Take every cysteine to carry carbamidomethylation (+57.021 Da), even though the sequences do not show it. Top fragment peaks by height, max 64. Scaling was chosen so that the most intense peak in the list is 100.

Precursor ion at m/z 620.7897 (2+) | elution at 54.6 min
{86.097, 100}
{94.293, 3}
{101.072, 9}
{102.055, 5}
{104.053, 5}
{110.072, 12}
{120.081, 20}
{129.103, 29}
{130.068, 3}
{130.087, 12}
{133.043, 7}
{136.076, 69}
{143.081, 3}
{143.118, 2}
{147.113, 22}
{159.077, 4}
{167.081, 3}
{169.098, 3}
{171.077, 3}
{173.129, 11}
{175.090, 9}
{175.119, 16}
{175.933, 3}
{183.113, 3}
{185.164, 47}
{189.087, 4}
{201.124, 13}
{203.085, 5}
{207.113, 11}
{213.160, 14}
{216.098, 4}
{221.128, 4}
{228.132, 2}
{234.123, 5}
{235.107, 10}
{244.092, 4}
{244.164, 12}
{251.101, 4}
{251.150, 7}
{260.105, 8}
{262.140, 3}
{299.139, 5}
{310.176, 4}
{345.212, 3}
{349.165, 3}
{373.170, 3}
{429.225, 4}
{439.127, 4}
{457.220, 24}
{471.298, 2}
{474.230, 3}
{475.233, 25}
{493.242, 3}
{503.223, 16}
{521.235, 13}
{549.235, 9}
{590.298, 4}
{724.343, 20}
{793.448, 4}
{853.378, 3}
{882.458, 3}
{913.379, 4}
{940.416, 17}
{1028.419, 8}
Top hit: LVDYCMNTPK
Confidence in the match: 99%
Alternative assignments: none in contention
Molecular formula: C53H85N13O17S2
Error: +1.7 ppm
Intensity explained: 50%
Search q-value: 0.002
Order taken from the database: L1-V2, Y4-C5, M6-N7
Ion assignments:
imm(L/I): 86.097
imm(M): 104.053
y1-H2O+: 129.103
y1-NH3+: 130.087
imm(C(cam)): 133.043
imm(Y): 136.076
y1+: 147.113
a2+: 185.164
b2+: 213.160
int NT: 216.098
y2+: 244.164
b3-H2O+: 310.176
y3+: 345.212
int DYC: 439.127
y5+: 590.298
y7+: 913.379
y8+: 1028.419

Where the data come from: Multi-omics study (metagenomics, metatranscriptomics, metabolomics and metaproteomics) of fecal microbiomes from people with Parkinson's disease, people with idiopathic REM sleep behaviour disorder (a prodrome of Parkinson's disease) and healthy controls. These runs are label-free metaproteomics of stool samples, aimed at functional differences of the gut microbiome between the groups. Sample details: organism: human gut metagenome; material: feces. Enzyme: trypsin. MS used: Q Exactive HF.